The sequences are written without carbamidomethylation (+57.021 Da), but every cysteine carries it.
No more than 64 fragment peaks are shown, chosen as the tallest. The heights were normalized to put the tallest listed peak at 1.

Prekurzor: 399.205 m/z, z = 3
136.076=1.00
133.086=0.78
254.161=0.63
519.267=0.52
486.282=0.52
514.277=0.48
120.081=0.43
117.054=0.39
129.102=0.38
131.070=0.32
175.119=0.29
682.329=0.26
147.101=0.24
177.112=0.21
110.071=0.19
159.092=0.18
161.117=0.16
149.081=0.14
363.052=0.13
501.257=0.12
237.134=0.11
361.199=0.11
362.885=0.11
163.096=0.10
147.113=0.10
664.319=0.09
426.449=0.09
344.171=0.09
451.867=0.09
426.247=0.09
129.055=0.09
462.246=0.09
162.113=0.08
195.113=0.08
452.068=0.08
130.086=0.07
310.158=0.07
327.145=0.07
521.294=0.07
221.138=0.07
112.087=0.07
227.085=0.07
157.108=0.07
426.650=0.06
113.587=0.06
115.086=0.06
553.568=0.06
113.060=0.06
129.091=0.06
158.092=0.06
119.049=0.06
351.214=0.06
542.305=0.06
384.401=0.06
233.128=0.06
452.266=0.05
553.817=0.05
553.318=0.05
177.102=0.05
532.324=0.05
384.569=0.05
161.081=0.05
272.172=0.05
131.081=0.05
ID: RPPYYGTWR
P(correct): 0.99
Calculated mass: 1194.5934 Da | Backbone bonds with an ion: 7 of 8 | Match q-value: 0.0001 | Measured neutral mass: 1194.593 Da
Explained peaks: 112.087 R-NH3 immonium | 136.076 Y immonium | 157.108 y(1)-H2O | 158.092 y(1)-NH3 | 159.092 W immonium | 175.119 y(1) | 237.134 b(2)-NH3 | 254.161 b(2) | 344.171 y(2)-NH3 | 351.214 b(3) | 361.199 y(2) | 462.246 y(3) | 486.282 a(4) | 501.257 y(4)-H2O | 514.277 b(4) | 519.267 y(4) | 664.319 y(5)-H2O | 682.329 y(5)

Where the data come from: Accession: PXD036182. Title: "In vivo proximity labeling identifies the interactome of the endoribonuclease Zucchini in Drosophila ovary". In terms of species, the sample is from Drosophila melanogaster. The sample: material: ovary; genotype: transgenic Zucchini-TurboID; treatment: bait: Zucchini-TurboID; extract: streptavidin-enriched biotinylated peptides. Cleaved with trypsin. MS/MS on Orbitrap Eclipse, fragmentation by HCD.